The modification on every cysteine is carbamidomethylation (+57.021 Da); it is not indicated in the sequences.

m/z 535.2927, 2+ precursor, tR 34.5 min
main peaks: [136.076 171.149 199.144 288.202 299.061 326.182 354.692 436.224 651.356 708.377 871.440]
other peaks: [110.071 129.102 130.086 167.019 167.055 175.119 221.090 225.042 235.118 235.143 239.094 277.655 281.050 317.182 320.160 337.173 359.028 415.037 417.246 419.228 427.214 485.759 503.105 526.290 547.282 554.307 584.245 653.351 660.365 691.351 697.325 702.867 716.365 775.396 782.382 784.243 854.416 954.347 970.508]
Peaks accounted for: 871.440 y7, 436.224 y7(2+), 171.149 a2, 708.377 y6, 651.356 y5, 199.144 b2, 354.692 y6(2+), 326.182 y5(2+), 136.076 Y immonium, 288.202 y2, 485.759 y8(2+), 970.508 y8, 175.119 y1, 417.246 y3, 277.655 y4(2+), 554.307 y4, 854.416 y7-17, 320.160 int. VYG, 221.090 int. YG, 427.214 y7-18(2+), 235.118 int. PH, 691.351 y6-17, 782.382 b7, 419.228 b4, 110.071 H immonium, 526.290 p-18(2+)
First choice: VVYGPHEIR
Confidence: 99%
PTMs: none
Elemental formula: C49H76N14O13
Intensity explained: 84%
Cleavages seen: 8 of 8
Protein's organism: Homo sapiens
Order taken from the database: none

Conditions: The sample was obtained from Homo sapiens. Method used for fragmentation: HCD.